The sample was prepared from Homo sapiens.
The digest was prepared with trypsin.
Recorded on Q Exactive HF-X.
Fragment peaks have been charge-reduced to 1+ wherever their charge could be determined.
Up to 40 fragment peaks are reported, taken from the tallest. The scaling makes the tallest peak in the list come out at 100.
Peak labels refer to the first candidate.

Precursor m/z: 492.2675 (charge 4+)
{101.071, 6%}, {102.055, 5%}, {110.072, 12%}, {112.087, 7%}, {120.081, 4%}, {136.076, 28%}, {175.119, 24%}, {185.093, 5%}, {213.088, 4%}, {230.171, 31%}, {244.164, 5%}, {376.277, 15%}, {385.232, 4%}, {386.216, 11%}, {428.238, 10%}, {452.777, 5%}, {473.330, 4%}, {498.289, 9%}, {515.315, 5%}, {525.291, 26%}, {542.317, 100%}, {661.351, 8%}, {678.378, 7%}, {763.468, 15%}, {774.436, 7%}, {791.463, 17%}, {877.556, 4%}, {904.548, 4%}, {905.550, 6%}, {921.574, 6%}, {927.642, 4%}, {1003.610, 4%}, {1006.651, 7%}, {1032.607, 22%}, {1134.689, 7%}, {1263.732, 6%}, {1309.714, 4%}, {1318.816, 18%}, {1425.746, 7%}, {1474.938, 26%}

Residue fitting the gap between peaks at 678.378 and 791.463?
The spacing comes out at 113.085. That corresponds to leucine or isoleucine (L/I), residue mass 113.084.

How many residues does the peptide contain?
The peptide has 13 residues.

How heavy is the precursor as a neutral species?
1965.041 Da, calculated as (m/z − 1.00728) × 4.

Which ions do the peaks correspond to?
m/z 101.071: Q immonium
m/z 102.055: E immonium
m/z 112.087: R-NH3 immonium
m/z 136.076: Y immonium
m/z 175.119: y1
m/z 185.093: int(DP-CO)
m/z 213.088: int(DP)
m/z 230.171: intact tag
m/z 428.238: y3-NH3
m/z 452.777: b5^2
m/z 498.289: b2-NH3
m/z 515.315: b2
m/z 525.291: y4-NH3
m/z 542.317: y4
m/z 661.351: b3-NH3
m/z 678.378: b3
m/z 763.468: a4
m/z 774.436: b4-NH3
m/z 791.463: b4
m/z 904.548: b5
m/z 1032.607: b6
m/z 1309.714: b8

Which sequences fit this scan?
(tmt)-REYLLQYNDPNRR (0.99)

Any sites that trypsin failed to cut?
Missed cleavage count: 2; located after R1 and R12.

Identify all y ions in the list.
y1 and y4.